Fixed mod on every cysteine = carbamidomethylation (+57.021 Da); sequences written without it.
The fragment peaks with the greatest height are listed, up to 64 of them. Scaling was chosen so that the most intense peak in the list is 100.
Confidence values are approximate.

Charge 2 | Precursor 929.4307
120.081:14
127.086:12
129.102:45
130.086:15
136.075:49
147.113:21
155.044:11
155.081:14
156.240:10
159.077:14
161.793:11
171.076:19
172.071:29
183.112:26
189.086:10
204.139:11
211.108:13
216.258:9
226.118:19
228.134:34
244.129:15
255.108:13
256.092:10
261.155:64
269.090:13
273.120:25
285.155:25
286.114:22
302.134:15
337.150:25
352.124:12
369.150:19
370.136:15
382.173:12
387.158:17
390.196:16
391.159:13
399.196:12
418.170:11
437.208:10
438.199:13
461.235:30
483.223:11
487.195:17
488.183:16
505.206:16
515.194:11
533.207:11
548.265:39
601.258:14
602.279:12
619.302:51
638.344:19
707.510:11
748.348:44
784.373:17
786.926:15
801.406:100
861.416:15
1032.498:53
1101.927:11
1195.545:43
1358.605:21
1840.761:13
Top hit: INGNTYYGNIEASAENK
Certainty: 99%
PTMs: none | Monoisotopic mass: 1856.8541 Da | Precursor error: -3.9 ppm | Share of listed intensity explained: 56% | Cleavages seen: 14 of 16 | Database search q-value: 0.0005 | Residues the ladder does not order: I1-N2, G8-N9
Interpreted peaks: 147.113 -> y1+, 261.155 -> y2+, 390.196 -> y3+, 461.235 -> y4+, 548.265 -> y5+, 619.302 -> y6+, 748.348 -> y7+, 861.416 -> y8+, 1032.498 -> y10+, 1195.545 -> y11+, 1358.605 -> y12+, 228.134 -> b2+, 285.155 -> b3+, 399.196 -> b4+, 129.102 -> y1-H2O+, 130.086 -> y1-NH3+, 244.129 -> y2-NH3+, 602.279 -> y6-NH3+, 211.108 -> b2-NH3+, 382.173 -> b4-NH3+, 483.223 -> b5-NH3+, 159.077 -> int. AS, 172.071 -> int. NG, 255.108 -> int. GNT-H2O, 273.120 -> int. GNT, 286.114 -> int. NGN, 387.158 -> int. NGNT, 136.075 -> imm. Y

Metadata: Peptides were generated by digestion with trypsin. Instrument: Q Exactive, HCD.